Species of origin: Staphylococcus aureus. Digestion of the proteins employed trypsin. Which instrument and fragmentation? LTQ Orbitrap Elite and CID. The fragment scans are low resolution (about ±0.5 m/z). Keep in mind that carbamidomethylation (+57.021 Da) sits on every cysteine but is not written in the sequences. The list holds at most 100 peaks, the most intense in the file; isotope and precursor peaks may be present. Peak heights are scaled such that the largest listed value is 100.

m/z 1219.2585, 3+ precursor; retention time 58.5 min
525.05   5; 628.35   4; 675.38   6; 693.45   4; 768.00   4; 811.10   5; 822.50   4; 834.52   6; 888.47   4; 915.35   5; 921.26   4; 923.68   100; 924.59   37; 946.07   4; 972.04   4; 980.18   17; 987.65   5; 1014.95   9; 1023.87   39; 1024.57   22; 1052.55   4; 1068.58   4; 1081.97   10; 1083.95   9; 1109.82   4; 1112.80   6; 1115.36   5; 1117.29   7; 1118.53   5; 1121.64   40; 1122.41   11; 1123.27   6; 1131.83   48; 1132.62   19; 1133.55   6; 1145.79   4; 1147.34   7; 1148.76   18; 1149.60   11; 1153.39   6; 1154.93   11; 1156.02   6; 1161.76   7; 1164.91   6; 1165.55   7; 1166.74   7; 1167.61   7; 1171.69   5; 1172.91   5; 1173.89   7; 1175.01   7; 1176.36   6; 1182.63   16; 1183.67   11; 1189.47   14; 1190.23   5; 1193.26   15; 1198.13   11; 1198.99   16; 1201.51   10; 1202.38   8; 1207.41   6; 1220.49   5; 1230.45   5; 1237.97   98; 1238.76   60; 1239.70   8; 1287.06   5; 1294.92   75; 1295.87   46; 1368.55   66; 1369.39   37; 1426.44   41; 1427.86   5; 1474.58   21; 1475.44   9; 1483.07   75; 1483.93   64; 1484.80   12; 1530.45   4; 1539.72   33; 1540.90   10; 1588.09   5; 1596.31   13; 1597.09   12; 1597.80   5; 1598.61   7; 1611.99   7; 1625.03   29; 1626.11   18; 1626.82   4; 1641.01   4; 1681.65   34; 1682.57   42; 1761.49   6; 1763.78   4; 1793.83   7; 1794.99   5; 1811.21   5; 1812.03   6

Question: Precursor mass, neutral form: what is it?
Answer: 3654.754 Da, calculated as (m/z − 1.00728) × 3.

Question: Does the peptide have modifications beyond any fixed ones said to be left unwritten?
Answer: Yes, oxidation on M2.

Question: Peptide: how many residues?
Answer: The peptide has 31 residues.

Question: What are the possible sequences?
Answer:
1) FM[Oxidation]LGNINDFNPDTDSIPESELLEVDRYLLNR (99%)

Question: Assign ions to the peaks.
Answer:
ion	m/z
b6-NH3	675.38
y6	834.52
b8	921.26
y15^2	923.68
y16^2	980.18
y17^2	1023.87
b9	1068.58
y28^3	1083.95
y29^3	1121.64
y19^2	1131.83
b10-NH3	1165.55
b10	1182.63
y20^2	1189.47
y21^2	1237.97
y22^2	1294.92
y23^2	1368.55
y25^2	1483.07
y26^2	1539.72
y27^2	1596.31
y28^2	1625.03
y29^2	1681.65

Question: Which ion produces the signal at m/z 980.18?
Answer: The peak at m/z 980.18 belongs to y16^2, i.e. the last 16 residues (IPESELLEVDRYLLNR), charge 2+.